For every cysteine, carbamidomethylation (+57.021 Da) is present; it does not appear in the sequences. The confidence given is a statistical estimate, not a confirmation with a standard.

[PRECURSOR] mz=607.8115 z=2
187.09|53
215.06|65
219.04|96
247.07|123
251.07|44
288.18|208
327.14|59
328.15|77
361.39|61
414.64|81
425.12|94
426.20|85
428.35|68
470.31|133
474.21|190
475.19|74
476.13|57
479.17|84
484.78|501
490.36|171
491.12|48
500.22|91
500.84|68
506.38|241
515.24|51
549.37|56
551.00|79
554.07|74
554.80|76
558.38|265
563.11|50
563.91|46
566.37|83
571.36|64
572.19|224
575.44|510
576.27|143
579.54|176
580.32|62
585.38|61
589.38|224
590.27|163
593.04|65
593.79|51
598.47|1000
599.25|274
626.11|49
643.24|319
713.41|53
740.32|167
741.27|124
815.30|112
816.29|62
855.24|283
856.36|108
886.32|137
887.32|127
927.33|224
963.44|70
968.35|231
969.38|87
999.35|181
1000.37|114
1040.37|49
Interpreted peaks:
  219.04 a2
  247.07 b2
  288.18 y2
  428.35 y7(2+)
  474.21 y4
  475.19 b4
  484.78 y8(2+)
  558.38 y9(2+)
  598.47 prec-18(2+)
  740.32 y6
  855.24 y7
  856.36 y7 13C
  927.33 b8
  968.35 y8
  969.38 y8 13C
  1040.37 b9
Match: VFIDEHGEIR
How sure: 0.99
Competing matches: none in contention
Formula: C54H83N15O17
Calculated monoisotopic mass: 1213.6091 Da
Precursor mass error: -0.6 ppm
Share of listed intensity explained: 41%
Bond coverage: 7 of 9
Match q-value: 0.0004

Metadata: Mass spectrometer: Orbitrap Fusion ETD. Fragmentation method: CID. MS2 resolution: low (0.5 m/z tolerance). No biological sample was used; the peptides were synthesised.